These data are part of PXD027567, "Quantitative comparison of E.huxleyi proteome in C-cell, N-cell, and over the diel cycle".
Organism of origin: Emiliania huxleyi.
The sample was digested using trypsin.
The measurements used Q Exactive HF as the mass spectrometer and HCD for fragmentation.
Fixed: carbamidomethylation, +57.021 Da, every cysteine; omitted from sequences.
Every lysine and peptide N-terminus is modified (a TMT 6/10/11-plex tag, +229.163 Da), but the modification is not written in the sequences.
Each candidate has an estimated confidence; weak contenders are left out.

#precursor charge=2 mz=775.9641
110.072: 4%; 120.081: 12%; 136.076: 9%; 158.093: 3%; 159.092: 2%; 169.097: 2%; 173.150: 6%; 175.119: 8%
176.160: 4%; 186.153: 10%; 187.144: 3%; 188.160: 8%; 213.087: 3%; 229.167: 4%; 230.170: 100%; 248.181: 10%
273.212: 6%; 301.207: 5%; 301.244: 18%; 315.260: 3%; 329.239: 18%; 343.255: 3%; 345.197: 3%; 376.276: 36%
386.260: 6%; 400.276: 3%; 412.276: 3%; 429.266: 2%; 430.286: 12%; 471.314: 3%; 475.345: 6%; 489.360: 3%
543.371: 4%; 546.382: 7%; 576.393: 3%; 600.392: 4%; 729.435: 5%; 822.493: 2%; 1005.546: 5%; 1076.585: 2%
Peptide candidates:
#1 VTLGEFEAVK (confidence 99%)
PTMs: only the fixed ones; Precursor error: +1.0 ppm; Share of listed intensity explained: 67%; Cleavages seen: 8 of 9; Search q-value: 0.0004; Neutral mass: 1549.914 Da; Order not fixed by the main ion series: F6-E7
Peak labels:
| m/z | ion |
|---|---|
| 230.170 | cleaved tag |
| 376.276 | y1 |
| 329.239 | b1 |
| 301.244 | a1 |
| 120.081 | immonium F |
| 430.286 | b2 |
| 546.382 | y3 |
| 475.345 | y2 |
| 729.435 | b5 |
| 1005.546 | b7 |
| 543.371 | b3 |
| 600.392 | b4 |
| 412.276 | b2-18 |
| 822.493 | y5 |
| 1076.585 | b8 |